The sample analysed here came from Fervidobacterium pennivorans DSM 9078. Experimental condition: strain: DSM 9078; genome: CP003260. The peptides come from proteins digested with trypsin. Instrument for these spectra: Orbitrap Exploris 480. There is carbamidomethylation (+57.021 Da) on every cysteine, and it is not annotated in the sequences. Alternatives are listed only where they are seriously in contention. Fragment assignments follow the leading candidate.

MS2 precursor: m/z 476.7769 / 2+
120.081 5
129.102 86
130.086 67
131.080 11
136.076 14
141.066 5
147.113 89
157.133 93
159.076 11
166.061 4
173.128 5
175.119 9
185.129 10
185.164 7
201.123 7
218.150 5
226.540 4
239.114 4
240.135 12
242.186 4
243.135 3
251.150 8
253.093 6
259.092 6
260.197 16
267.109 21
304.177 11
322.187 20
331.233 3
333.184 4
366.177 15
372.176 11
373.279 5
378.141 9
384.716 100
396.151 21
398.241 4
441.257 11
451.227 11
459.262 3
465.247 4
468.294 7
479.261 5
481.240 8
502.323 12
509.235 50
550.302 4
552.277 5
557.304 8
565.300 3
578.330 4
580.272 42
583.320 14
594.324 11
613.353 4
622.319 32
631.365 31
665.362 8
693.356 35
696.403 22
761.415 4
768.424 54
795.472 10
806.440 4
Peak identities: 129.102 y1-H2O | 130.086 y1-NH3 | 147.113 y1 | 157.133 a2 | 185.129 b2 | 239.114 internal-HE-CO | 242.186 y2-H2O | 243.135 internal-EL | 251.150 internal-IH | 259.092 internal-EE | 260.197 y2 | 267.109 internal-HE | 304.177 b3-H2O | 322.187 b3 | 372.176 internal-EEL | 373.279 y3 | 378.141 internal-HEE-H2O | 384.716 y6 2+ | 396.151 internal-HEE | 441.257 y7 2+ | 451.227 b4 | 502.323 y4 | 509.235 internal-IHEE | 552.277 a5 | 580.272 b5 | 613.353 y5-H2O | 631.365 y5 | 665.362 a6 | 693.356 b6 | 768.424 y6 | 806.440 b7
Candidates, best first:
  AIHEELIK (confident)
Mods: none
Molecular formula: C43H73N11O13
Theoretical neutral mass: 951.5389 Da
Mass error: +0.3 ppm
Intensity explained: 76%
Cleavages seen: 7 of 7
Taxon: Fervidobacterium pennivorans
Residues the ladder does not order: none